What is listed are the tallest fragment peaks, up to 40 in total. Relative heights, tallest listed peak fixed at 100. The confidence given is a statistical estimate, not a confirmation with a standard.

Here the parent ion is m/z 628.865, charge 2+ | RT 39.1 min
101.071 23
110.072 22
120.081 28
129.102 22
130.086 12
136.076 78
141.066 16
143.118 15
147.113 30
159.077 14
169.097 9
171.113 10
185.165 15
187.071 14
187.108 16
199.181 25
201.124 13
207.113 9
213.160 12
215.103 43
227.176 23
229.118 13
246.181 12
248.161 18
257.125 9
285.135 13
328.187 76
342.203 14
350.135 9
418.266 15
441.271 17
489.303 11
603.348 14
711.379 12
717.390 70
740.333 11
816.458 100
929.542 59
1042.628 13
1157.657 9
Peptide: VDILVNNAGITK [99%]
Modified residues: none; Share of listed intensity explained: 71%; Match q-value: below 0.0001; Protein: Glucose 1-dehydrogenase (H16_A3164, Q0K6Y2); Position in protein: 83-94; Organism: Cupriavidus necator; Observed mass: 1255.715 Da
Assignments:
101.071 23 ?
110.072 22 ?
120.081 28 ?
129.102 22 y1-H2O
130.086 12 y1-NH3
136.076 78 ?
141.066 16 ?
143.118 15 internal-GI-CO
147.113 30 y1
159.077 14 ?
169.097 9 ?
171.113 10 internal-GI
185.165 15 internal-LV-CO
187.071 14 ?
187.108 16 a2
199.181 25 internal-IL-CO
201.124 13 internal-DI-CO
207.113 9 ?
213.160 12 internal-LV
215.103 43 b2
227.176 23 internal-IL
229.118 13 internal-DI
246.181 12 ?
248.161 18 y2
257.125 9 ?
285.135 13 ?
328.187 76 b3
342.203 14 internal-DIL
350.135 9 ?
418.266 15 y4
441.271 17 b4
489.303 11 y5
603.348 14 y6
711.379 12 ?
717.390 70 y7
740.333 11 ?
816.458 100 y8
929.542 59 y9
1042.628 13 y10
1157.657 9 y11

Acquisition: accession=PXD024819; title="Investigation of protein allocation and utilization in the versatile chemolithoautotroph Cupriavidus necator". Origin (species): Cupriavidus necator H16. Sample details: strain: H16 (DSM 428); genome: GCA_000009285.2; material: whole cells; setting: chemostat steady state; medium: minimal medium, ammonium limitation (fructose carbon source); dilution rate: 0.25 per hour. The peptides come from proteins digested with trypsin. Spectra were acquired by HCD fragmentation; the instrument was Q Exactive HF.